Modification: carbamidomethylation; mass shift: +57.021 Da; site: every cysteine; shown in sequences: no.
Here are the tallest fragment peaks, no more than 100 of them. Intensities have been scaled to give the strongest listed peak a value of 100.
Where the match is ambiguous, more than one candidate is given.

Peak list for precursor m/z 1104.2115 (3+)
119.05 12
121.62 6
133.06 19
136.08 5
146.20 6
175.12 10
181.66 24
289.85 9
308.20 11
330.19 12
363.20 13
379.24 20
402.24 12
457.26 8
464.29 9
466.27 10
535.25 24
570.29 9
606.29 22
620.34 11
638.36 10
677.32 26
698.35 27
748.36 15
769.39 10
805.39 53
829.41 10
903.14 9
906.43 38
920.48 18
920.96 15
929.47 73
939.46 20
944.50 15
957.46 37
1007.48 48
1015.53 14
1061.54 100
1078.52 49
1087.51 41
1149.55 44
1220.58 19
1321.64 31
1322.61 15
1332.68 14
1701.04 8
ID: STAPATTQAQPSNPTPPLASATAAATTGAAAGDTSR
How sure: high
PTMs: none | Formula: C136H224N42O54 | Backbone bonds with an ion: 16 of 35 | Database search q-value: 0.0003 | Source protein: Uncharacterized protein Rv2082 (Rv2082, Q10690) | Protein positions: 473-508 | Organism: Mycobacterium tuberculosis | Neutral mass: 3309.613 Da | Residues whose order the peaks leave open: S1-A9, P11-T15, P16-A21, G32-D33, T34-S35
Peak labels:
ion	m/z
y1	175.12
y3	363.20
y5	535.25
y6	606.29
y7	677.32
y8	748.36
y9	805.39
y10	906.43
y11	1007.48
y12	1078.52
y13	1149.55
y14	1220.58
y15	1321.64
y21²⁺	929.47
b9	829.41
b10	957.46
y21-NH3²⁺	920.96
b10-H2O	939.46
internal PPL	308.20
internal PPLA	379.24
internal PATTQA	570.29

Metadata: The origin of the sample is Mycobacterium tuberculosis H37Rv. The protein sample was treated with trypsin for digestion. Recorded on Orbitrap Eclipse.